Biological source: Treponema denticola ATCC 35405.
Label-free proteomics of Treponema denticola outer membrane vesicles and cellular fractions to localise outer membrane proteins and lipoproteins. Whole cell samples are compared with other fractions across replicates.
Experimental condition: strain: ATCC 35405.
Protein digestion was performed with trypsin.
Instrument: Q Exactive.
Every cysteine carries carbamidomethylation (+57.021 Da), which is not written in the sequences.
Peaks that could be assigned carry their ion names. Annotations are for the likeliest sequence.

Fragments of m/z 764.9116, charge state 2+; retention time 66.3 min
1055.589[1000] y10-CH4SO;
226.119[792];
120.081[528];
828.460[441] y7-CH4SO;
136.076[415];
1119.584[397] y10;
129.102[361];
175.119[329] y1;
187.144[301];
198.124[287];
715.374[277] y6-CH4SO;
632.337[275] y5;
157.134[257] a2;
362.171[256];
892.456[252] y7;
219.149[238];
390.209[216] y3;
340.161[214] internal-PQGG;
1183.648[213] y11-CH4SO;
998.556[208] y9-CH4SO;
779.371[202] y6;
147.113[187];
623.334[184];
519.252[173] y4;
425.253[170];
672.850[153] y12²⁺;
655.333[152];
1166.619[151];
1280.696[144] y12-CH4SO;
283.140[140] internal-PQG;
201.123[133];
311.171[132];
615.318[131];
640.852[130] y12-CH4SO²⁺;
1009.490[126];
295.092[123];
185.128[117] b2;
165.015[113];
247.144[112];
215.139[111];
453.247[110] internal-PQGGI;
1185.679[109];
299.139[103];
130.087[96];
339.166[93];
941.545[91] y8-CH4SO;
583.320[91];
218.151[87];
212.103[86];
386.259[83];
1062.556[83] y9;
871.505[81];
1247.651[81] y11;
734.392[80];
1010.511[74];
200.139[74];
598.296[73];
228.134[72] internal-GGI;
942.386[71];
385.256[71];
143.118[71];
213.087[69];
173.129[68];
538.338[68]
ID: ALPQGGILM(+15.99)LENTR [near certain]
Modified residues: oxidation on M9
Precursor error: +0.5 ppm
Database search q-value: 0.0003
Organism: Treponema denticola
Measured neutral mass: 1527.809 Da
Stretches of unproven order: A1-L2, G6-I7, N12-T13